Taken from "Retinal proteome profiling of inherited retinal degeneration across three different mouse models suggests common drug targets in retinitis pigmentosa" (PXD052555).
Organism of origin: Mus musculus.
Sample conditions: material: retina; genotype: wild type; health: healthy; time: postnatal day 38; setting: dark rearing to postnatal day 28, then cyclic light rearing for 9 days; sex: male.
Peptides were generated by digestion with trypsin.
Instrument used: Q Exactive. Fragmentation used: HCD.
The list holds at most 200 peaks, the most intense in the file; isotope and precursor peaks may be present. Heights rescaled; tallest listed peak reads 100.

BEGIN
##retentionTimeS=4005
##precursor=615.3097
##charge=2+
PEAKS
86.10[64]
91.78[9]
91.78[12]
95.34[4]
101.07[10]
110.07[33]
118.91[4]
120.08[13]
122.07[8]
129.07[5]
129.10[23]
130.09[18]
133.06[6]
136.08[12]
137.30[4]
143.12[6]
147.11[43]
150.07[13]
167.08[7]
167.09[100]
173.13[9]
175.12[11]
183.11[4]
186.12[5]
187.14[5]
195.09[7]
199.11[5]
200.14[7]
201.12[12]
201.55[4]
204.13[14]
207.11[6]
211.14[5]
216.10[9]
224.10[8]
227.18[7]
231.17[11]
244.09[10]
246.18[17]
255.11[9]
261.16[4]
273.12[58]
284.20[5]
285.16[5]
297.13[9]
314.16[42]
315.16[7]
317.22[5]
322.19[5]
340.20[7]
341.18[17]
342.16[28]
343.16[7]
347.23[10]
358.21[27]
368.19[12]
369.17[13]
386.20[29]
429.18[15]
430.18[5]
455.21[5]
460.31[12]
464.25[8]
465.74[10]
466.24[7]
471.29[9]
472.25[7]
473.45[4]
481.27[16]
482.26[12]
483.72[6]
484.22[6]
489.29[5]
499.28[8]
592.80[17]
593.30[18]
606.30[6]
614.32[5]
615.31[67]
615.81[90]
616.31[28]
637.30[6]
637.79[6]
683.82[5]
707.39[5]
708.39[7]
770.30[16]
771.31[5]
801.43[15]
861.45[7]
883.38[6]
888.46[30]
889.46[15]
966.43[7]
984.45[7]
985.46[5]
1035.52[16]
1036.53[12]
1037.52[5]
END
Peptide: H[Carbamidomethyl]FSPEDLTVK
Certainty: 0.55
Lower-ranked matches: [Carbamidomethyl]-HFSPEDLTVK [0.30]
Protein match: Alpha-crystallin A chain (Cryaa, P24622)
Position in protein: 102-111
Taxon: Mus musculus
Neutral mass: 1228.605 Da
Peak assignments for the leading candidate: y(1) (147.11), y(2) (246.18), y(3) (347.23), y(4) (460.31), y(7) (801.43), y(8) (888.46), y(9) (1035.52), b(2) (342.16), b(3) (429.18), b(6) (770.30), b(7) (883.38), b(8) (984.45), y(1)-H2O (129.10), y(1)-NH3 (130.09), b(8)-H2O (966.43), b(8)-H2O²⁺ (483.72), a(1) (167.09), a(2) (314.16), parent-H2O²⁺ (606.30), parent²⁺ (615.31), internal-TV-CO (173.13), internal-TV-H2O (183.11), internal-TV (201.12), internal-PEDL (455.21), imm. L/I (86.10), imm. H (110.07), imm. F (120.08), a(2) isotope (315.16), b(2) isotope (343.16), b(3) isotope (430.18), b(8)-H2O²⁺ isotope (484.22), parent²⁺ isotope (615.81), parent²⁺ 2nd isotope (616.31), b(6) isotope (771.31), y(8) isotope (889.46), b(8) isotope (985.46)